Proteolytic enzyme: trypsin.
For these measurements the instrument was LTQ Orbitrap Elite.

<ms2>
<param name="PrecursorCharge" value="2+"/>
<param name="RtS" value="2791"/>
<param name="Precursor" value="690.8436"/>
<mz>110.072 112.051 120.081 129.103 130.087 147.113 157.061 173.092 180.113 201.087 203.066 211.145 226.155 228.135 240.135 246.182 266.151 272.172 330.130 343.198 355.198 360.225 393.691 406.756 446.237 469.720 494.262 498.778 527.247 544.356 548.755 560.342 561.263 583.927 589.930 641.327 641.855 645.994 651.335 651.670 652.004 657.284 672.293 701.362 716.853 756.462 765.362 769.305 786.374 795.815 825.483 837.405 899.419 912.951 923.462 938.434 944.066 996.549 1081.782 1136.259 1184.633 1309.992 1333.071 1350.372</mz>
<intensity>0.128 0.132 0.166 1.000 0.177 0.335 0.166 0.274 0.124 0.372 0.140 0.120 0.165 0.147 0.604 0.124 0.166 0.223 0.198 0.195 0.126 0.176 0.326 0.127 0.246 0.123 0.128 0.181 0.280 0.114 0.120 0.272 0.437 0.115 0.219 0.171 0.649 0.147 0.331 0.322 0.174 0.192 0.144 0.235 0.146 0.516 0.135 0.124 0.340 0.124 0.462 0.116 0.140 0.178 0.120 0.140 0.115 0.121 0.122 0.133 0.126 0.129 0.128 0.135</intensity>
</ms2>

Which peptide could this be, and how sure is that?
AEEKS(ph)PVSINVK (confidence 99%)

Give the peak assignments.
129.103  y_1-18
130.087  y_1-17
147.113  y_1
173.092  a_2
201.087  b_2
246.182  y_2
330.130  b_3
343.198  y_3-17
360.225  y_3
527.247  b_5-98
560.342  y_5
641.855  parent-98^2
756.462  y_7
825.483  y_8-98
923.462  y_8

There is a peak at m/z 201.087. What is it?
At m/z 201.087: b_2, corresponding to the first 2 residues (AE), charge 1+.

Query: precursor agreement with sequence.
Against the calculated m/z of 690.8422, the error is +2.1 ppm.

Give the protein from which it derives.
Cyclin-L1 (Ccnl1, Q52KE7), residues 354 to 365.

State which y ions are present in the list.
y1, y2, y3, y5, y7 and y8.